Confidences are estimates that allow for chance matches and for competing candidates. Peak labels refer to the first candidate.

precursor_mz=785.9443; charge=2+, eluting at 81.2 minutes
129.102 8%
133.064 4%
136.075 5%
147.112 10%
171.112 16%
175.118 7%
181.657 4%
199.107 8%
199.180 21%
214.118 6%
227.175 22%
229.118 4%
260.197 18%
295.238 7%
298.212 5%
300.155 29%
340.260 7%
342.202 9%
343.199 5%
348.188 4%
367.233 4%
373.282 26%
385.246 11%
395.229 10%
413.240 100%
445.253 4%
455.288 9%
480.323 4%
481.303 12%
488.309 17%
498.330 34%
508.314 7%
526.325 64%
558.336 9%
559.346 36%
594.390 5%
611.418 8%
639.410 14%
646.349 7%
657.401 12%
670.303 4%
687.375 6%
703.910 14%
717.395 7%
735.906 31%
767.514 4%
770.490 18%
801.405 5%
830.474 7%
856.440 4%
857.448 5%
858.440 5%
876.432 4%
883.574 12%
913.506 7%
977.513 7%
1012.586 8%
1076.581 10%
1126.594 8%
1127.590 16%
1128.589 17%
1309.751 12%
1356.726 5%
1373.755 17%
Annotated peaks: y(1) (175.118) | y(4) (445.253) | y(5) (558.336) | y(6) (657.401) | y(7) (770.490) | y(8) (883.574) | y(12) (1356.726) | b(7) (801.405) | b(6)-H2O (670.303)
Leading candidate: LTDDDKLLVLAQAR
Posterior probability: 90%
Close rivals: nothing close
Molecular formula: C68H119N19O23; Calculated mass: 1569.8726 Da; Mass error: +0.9 ppm; Share of listed intensity explained: 9%; Bonds covered: 7 of 13; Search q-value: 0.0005; Species: Mycobacterium tuberculosis; Neutral mass: 1569.874 Da; Stretches of unproven order: L1-T2, D3-K6, A11-A13
Probably mixed in: TPPTVVM[+15.9949]LAGLQGSGK, 2+, precursor 786.43. Ions: y(1) (147.112) | b(2) (199.107) | y(4) (348.188) | y(7) (646.349) | y(8) (717.395) | y(9) (830.474) | y(10) (977.513) | y(11) (1076.581) | y(14) (1373.755)

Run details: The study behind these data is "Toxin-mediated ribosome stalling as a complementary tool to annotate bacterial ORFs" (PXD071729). The sample under study is from Mycobacterium tuberculosis H37Rv. Digestion enzyme: trypsin. Acquisition was done on Orbitrap Eclipse.